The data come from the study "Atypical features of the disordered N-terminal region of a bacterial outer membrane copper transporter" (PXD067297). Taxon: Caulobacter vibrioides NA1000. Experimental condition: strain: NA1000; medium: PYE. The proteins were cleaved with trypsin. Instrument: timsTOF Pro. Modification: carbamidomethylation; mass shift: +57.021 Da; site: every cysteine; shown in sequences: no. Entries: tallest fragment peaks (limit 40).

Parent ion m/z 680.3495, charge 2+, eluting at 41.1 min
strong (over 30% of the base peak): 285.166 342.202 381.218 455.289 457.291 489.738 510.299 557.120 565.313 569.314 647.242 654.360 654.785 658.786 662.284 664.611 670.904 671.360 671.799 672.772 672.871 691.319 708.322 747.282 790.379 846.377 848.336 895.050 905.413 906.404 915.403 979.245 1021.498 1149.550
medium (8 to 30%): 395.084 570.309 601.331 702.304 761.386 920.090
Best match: LVEIDVGEWSGR
Chance of being right: 90%
Error: +1.0 ppm
Intensity explained: 17%
Bonds covered: 4 of 11
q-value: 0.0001
Protein: Phosphoglycerate mutase family protein (CCNA_01413, A0A0H3C7A6)
Organism: Caulobacter vibrioides
What each peak is: 790.379 (y7), 691.319 (y6), 455.289 (b4), 342.202 (b3), 905.413 (y8), 570.309 (b5)